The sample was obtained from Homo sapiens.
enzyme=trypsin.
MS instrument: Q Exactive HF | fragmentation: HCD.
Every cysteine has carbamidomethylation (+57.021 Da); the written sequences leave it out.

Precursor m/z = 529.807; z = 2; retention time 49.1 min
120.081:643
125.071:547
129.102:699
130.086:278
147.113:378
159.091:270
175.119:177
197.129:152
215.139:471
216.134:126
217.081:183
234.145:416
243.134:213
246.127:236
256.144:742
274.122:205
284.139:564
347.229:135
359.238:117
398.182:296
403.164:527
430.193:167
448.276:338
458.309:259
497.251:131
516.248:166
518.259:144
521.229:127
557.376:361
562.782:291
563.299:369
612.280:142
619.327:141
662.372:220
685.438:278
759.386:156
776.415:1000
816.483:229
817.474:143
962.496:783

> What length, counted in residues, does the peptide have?
Peptide length = 9 residues.

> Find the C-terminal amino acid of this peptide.
Arginine, written R.

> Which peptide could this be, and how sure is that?
ELMQVVLAR (confidence 0.99)

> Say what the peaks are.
{"y1": 175.12, "a2": 215.14, "b2": 243.13, "y3": 359.24, "y4": 458.31, "y5": 557.38, "y6": 685.44, "y7": 816.48}

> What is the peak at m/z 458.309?
Peak at m/z 458.309, assigned y4: the last 4 residues (VLAR), charge 1+.

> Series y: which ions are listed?
y1, y3, y4, y5, y6 and y7.